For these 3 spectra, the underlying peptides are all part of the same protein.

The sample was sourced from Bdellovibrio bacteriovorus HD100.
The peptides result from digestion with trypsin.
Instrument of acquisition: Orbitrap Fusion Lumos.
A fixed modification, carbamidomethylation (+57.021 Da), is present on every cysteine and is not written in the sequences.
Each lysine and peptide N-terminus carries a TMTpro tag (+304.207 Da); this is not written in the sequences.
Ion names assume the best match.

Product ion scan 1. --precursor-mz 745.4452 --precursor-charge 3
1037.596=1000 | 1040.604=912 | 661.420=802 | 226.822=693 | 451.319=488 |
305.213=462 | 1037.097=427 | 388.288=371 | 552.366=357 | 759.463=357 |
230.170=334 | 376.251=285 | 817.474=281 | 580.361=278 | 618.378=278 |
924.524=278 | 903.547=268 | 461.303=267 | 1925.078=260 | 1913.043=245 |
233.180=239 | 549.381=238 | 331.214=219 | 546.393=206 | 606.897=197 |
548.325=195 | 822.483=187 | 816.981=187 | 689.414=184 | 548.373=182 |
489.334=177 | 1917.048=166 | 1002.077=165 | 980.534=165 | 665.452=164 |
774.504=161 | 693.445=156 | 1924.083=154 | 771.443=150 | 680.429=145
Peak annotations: 305.21: cleaved tag; 376.25: b1; 451.32: y1; 489.33: b2; 580.36: y2; 618.38: b3; 661.42: a4; 689.41: b4; 693.45: y3; 771.44: b8++; 817.47: b5; 822.48: y4; 980.53: b6
Top hit: ALEAQYKEIEK
Assignment confidence: 0.99
Competing matches: none in contention

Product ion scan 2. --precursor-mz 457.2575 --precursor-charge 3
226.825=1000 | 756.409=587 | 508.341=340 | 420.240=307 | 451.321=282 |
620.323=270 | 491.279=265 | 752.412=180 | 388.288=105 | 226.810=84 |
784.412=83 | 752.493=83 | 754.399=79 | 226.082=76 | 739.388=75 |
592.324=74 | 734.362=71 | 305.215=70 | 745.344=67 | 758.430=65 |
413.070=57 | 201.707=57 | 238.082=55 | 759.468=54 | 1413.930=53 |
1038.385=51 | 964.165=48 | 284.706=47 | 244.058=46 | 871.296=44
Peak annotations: 305.22: cleaved tag; 420.24: b1; 451.32: y1; 491.28: b2; 508.34: y2; 592.32: a3; 620.32: b3; 734.36: b4
Top hit: DAENQGK
Assignment confidence: 0.99
Competing matches: none in contention

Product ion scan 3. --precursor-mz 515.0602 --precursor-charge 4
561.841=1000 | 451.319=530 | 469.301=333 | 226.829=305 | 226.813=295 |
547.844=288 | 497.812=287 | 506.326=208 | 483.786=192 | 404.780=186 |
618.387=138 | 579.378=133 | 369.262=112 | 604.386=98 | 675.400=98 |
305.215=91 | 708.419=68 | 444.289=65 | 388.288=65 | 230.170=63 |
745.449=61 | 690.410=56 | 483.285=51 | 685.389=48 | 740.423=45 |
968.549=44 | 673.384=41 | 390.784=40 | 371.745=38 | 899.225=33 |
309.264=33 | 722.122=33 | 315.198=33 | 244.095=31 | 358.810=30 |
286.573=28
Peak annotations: 244.10: int(NE); 305.22: cleaved tag; 369.26: b1++; 404.78: b2++; 451.32: y1; 469.30: b3++; 497.81: b4++; 561.84: b5++; 579.38: y2; 618.39: b6++; 675.40: b7++; 690.41: y3-H2O; 708.42: y3
Top hit: KAEGQLNEQK
Assignment confidence: 0.99
Competing matches: none in contention

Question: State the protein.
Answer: TIGR03545 family protein (Bd2946, Q6MJ40).

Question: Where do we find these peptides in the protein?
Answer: ALEAQYKEIEK (278-288), KAEGQLNEQK (603-612), DAENQGK (625-631).

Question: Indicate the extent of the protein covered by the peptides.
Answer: 4% of the sequence (28 out of 651 residues).